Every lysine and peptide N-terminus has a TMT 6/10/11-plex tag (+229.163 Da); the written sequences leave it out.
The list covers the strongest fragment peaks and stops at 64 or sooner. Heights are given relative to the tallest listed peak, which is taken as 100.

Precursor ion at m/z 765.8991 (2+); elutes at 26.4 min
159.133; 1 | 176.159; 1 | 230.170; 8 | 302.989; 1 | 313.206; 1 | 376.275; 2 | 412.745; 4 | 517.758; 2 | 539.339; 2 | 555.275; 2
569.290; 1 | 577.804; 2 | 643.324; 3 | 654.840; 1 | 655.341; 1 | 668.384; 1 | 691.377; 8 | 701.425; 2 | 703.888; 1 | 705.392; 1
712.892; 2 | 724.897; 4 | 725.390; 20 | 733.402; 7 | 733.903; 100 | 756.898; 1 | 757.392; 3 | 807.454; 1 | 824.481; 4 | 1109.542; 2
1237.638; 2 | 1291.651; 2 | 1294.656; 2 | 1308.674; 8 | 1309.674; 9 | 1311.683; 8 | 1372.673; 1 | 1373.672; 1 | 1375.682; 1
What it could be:
1. M(+15.99)QSDREYK, fairly high
Chemical formula: C59[13C]8H109N15[15N]2O21S
Precursor error: -5.0 ppm
Matched intensity: 59%
From protein: Nebulin (NEB, F6U1P4)
Precursor neutral mass: 1529.784 Da
Peak annotations:
| m/z | ion |
|---|---|
| 230.170 | tag ion |
| 376.275 | y1 |
| 412.745 | y4^2 |
| 539.339 | y2 |
| 569.290 | y7-NH3^2 |
| 577.804 | y7^2 |
| 643.324 | b4-CH4SO |
| 668.384 | y3 |
| 733.903 | parent-CH4SO^2 |
| 756.898 | parent-H2O^2 |
| 757.392 | parent-NH3^2 |
| 807.454 | y4-NH3 |
| 824.481 | y4 |

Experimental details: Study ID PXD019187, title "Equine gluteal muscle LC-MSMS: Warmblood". Organism(s): Equus caballus. Conditions of this sample: strain: Warmblood; material: gluteus medius muscle; mixed groups: myofibrillar myopathy and control horses in one TMT10 set; extract: RIPA buffer protein extract, tryptic peptides. The proteins had been digested by trypsin. MS instrument: Q Exactive HF.